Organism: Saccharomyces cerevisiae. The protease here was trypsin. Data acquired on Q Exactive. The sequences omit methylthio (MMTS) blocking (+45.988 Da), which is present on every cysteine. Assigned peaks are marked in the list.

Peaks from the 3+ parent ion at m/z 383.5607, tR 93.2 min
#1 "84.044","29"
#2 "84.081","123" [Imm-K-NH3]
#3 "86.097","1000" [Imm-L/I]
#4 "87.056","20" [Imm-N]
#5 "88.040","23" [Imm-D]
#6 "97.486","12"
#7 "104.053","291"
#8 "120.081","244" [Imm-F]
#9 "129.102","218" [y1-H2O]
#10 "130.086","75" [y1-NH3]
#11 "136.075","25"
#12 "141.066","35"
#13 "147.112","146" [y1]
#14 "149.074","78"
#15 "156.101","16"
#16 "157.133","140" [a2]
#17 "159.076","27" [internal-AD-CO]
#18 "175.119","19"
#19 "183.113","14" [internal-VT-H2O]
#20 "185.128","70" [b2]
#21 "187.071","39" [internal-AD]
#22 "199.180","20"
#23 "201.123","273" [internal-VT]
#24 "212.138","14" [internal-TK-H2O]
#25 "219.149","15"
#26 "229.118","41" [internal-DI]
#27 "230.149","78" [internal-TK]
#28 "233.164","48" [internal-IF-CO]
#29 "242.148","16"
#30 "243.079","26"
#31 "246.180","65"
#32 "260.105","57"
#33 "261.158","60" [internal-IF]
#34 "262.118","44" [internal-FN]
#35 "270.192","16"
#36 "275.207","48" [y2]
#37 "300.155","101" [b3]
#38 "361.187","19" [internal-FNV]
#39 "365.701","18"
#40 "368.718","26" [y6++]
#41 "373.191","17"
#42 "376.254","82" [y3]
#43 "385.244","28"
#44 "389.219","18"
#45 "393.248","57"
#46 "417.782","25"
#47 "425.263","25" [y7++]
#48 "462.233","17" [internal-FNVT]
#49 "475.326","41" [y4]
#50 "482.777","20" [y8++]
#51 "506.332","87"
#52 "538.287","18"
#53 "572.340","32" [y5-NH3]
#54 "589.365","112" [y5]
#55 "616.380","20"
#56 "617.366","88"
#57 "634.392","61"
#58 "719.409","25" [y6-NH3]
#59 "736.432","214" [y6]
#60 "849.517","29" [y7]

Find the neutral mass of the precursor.
1147.660 Da. Working: subtract the proton mass 1.00728 from the m/z, then multiply by 3.

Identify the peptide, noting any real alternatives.
1. LADIFNVTKK: near certain, 99%